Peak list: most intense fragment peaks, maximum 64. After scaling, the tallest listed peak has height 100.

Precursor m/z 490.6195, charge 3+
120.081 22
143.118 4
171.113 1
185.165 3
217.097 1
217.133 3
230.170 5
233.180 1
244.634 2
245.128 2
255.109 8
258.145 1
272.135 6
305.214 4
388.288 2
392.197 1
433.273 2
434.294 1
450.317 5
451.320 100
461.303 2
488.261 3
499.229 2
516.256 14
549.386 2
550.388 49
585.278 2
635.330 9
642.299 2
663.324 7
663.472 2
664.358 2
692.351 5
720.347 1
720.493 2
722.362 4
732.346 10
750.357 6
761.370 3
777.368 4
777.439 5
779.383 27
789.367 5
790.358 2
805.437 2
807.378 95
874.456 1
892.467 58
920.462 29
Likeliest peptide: DRPFFSGLVK(tmtpro) (very high)
Calculated mass: 1468.8363 Da
Mass error: +0.3 ppm
Bond coverage: 7 of 9
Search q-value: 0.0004
Measured neutral mass: 1468.837 Da
Order not fixed by the main ion series: D1-R2, P3-F4
Assigned peaks:
451.320 → y1
807.378 → b7
892.467 → a8
550.388 → y2
920.462 → b8
779.383 → a7
120.081 → F immonium
516.256 → b4
732.346 → b6-H2O
635.330 → a5
255.109 → b2-NH3
663.324 → b5
272.135 → b2
750.357 → b6
789.367 → b7-H2O
305.214 → intact tag
722.362 → a6
143.118 → internal-GL-CO
488.261 → a4
217.133 → internal-PF-CO
720.493 → y4
245.128 → internal-PF
663.472 → y3
790.358 → b7-NH3
499.229 → b4-NH3
171.113 → internal-GL
258.145 → internal-SGL
392.197 → internal-PFF
434.294 → y1-NH3

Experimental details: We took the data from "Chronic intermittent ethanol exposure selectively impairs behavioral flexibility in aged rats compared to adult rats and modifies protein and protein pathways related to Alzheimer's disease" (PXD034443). Species of origin: Rattus norvegicus. The sample: material: hippocampus; time: young adult (8 weeks old at start); tmt mix: ethanol gavage and water gavage rats; fraction: 8. Proteins were proteolysed with trypsin. Instrument: Q Exactive HF.